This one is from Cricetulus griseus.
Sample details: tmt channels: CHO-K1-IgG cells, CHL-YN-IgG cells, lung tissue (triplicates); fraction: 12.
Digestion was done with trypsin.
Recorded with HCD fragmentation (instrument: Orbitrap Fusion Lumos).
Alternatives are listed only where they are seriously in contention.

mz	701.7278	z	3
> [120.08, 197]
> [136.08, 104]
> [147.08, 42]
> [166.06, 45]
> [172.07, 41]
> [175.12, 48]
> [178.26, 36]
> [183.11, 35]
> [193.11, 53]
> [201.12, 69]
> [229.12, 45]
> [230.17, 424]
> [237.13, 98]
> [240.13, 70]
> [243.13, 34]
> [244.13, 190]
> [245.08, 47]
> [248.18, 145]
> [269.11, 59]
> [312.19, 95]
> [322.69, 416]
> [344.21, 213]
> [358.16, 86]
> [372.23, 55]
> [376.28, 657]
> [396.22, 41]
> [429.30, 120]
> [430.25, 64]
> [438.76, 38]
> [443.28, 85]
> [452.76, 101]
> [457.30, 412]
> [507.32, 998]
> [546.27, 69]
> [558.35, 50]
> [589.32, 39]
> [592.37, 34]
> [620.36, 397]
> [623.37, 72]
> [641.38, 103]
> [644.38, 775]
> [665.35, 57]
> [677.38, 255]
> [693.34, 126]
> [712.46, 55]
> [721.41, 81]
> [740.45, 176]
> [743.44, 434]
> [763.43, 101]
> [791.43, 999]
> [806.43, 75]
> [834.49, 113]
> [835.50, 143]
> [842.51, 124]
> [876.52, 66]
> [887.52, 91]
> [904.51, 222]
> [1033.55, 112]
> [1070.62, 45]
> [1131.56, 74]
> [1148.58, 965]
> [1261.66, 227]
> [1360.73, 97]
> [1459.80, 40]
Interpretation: (+229.16)-NIYGNIEDLVVHMK(+229.16), 0.99
Formula: C89[13C]8H157N21[15N]2O26S
Backbone bonds with an ion: 13 of 13
Organism: Cricetulus griseus
Observed mass: 2102.162 Da
Stretches of unproven order: none
Peaks accounted for: immonium Y (136.08), GN internal (172.07), DL-CO internal (201.12), DL internal (229.12), cleaved tag (230.17), VH internal (237.13), IE internal (243.13), ED internal (245.08), HM internal (269.11), y3^2+ (322.69), b1 (344.21), IED internal (358.16), y4^2+ (372.23), y1 (376.28), a2 (429.30), b2 (457.30), y2 (507.32), a3 (592.37), b3 (620.36), y3 (644.38), b4 (677.38), y4 (743.44), a5 (763.43), b5 (791.43), y5 (842.51), a6 (876.52), b6 (904.51), b7 (1033.55), y7 (1070.62), b8-NH3 (1131.56), b8 (1148.58), b9 (1261.66), b10 (1360.73), b11 (1459.80)